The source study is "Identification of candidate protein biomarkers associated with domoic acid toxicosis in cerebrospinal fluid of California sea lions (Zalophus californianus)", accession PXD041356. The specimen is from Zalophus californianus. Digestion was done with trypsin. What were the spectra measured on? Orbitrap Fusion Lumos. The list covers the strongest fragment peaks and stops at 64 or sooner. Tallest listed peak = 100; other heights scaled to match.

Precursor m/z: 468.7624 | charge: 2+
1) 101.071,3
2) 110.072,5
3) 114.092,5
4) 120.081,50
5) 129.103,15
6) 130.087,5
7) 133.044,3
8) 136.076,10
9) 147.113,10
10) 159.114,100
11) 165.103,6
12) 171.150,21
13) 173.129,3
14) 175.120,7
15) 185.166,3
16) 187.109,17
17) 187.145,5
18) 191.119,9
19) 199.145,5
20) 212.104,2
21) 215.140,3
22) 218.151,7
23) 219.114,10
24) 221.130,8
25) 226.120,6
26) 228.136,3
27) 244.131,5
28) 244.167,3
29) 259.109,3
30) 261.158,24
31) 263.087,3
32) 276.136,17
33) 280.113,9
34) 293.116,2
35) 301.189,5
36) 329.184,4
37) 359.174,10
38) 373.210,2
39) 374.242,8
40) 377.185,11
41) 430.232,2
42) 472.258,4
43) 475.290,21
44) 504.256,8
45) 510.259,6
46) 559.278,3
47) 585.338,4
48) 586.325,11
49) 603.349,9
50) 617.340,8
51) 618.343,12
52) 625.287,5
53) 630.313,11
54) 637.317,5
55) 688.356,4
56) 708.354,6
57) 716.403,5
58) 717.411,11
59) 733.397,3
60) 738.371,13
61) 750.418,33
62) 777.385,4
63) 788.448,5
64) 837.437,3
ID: SVFQTINK
Posterior probability: 99%
Other contenders: none
Mods: none; Calculated mass: 935.5076 Da; Intensity explained: 59%; Neutral mass: 935.510 Da; Residues whose order the peaks leave open: S1-V2
Annotation: 159.114: a2+ | 120.081: imm F | 750.418: y6+ | 261.158: y2+ | 475.290: y4+ | 187.109: b2+ | 276.136: internal FQ | 129.103: y1-H2O+ | 586.325: y5-NH3+ | 377.185: internal FQT | 147.113: y1+ | 359.174: internal FQT-H2O | 603.349: y5+ | 374.242: y3+ | 244.131: y2-NH3+ | 187.145: internal TI-CO | 130.087: y1-NH3+ | 329.184: internal TIN | 585.338: y5-H2O+ | 228.136: internal IN | 215.140: internal TI | 101.071: imm Q | 733.397: y6-NH3+
Another precursor seems to contribute: VVLDYEAK [z=2] - 199.145: b2+ | 218.151: y2+ | 510.259: y4+ | 625.287: y5+ | 738.371: y6+ | 837.437: y7+